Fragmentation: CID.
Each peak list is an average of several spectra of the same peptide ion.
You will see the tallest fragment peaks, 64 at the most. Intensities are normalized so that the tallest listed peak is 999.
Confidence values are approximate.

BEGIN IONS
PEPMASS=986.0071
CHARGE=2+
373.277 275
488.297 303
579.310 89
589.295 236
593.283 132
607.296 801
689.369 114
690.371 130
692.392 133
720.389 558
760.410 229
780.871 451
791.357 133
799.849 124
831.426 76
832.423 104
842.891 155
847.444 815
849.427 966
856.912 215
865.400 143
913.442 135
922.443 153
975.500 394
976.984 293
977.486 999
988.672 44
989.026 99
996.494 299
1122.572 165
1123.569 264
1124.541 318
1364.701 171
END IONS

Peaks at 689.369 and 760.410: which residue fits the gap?
Between the peaks lies a gap of 71.041, matching alanine (A), for which the residue mass is 71.037.

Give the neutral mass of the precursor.
The calculation (m/z − 1.00728) × 2 returns 1970.000 Da.

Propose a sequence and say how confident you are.
KLDSYLEFQSANSDLLK
Chance of being right: 99%

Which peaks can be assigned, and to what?
373.277 y3 +LLK
488.297 y4 +D
689.369 y6 +NS
760.410 y7 +A
847.444 y8 +S
975.500 y9 +Q
1122.572 y10 +F
1364.701 y12 +LE
865.400 y15^2 +DSY
607.296 b5
720.389 b6 +L
849.427 b7 +E
996.494 b8 +F
1124.541 b9 +Q
799.849 b14^2
856.912 y15-NH3^2
913.442 y16-NH3^2
589.295 b5-H2O
831.426 b7-H2O
832.423 b7-NH3
791.357 b14-NH3^2
579.310 a5
692.392 a6
976.984 p-H2O^2
977.486 p-NH3^2

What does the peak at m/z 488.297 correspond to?
m/z 488.297 is identified as y4, representing the last 4 residues (DLLK), charge 1+.

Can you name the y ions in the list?
y3, y4, y6, y7, y8, y9, y10, y12 and y15.

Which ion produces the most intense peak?
The ion observed at m/z 977.486 is p-NH3^2. It represents the whole peptide after loss of ammonia.